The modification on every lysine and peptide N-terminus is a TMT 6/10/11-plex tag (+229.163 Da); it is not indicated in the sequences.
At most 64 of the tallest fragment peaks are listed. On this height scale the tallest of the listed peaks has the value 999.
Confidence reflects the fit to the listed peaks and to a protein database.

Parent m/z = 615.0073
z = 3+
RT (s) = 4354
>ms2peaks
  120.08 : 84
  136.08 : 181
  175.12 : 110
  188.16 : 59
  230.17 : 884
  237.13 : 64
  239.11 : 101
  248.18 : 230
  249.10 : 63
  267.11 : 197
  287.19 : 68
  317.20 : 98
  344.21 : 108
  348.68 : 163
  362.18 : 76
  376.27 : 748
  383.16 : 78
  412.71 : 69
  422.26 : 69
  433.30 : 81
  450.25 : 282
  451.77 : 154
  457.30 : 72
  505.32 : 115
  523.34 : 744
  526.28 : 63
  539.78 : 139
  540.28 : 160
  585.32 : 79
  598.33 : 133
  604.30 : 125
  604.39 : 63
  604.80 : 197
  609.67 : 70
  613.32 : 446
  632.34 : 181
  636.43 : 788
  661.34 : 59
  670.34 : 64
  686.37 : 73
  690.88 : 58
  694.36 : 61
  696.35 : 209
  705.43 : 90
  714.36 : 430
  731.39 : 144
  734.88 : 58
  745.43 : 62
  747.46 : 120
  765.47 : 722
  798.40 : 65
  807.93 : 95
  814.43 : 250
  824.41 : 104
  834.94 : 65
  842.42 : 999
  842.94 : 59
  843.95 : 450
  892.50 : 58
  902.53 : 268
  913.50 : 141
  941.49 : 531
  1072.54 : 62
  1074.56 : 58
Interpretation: GYYTQVHELFK [0.99]
Molecular formula: C82[13C]8H133N17[15N]2O22
Monoisotopic mass: 1842.0082 Da
Precursor mass error: -4.4 ppm
Matched intensity: 73%
Protein's organism: Drosophila melanogaster
Residues the ladder does not order: none
Peak identities: y_1 at 376.27, y_2 at 523.34, y_3 at 636.43, y_4 at 765.47, y_5 at 902.53, y_5++ at 451.77, b_1 at 287.19, b_2 at 450.25, b_3 at 613.32, b_4 at 714.36, b_5 at 842.42, b_6 at 941.49, b_7++ at 539.78, b_8++ at 604.30, y_4-H2O at 747.46, b_4-H2O at 696.35, b_5-H2O at 824.41, a_2 at 422.26, a_3 at 585.32, a_4 at 686.37, a_5 at 814.43, a_6 at 913.50, internal VH at 237.13, internal HE-CO at 239.11, internal HE-H2O at 249.10, internal HE at 267.11, immonium F at 120.08, immonium Y at 136.08, tag ion at 230.17, b_7++ iso1 at 540.28
Likely also present: SVTDIFYR (2+), giving y_1 at 175.12, y_4 at 598.33, b_4 at 632.34, b_5 at 745.43, b_6 at 892.50

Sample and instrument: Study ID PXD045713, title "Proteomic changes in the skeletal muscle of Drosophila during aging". The biological source of the sample is Drosophila melanogaster. Sample details: run type: fraction series; strain: w1118; material: thorax (skeletal muscle), male; mixed conditions: age 1 week and 8 weeks; fraction: 3. Cleavage enzyme: trypsin. MS/MS on Orbitrap Fusion, fragmentation by HCD.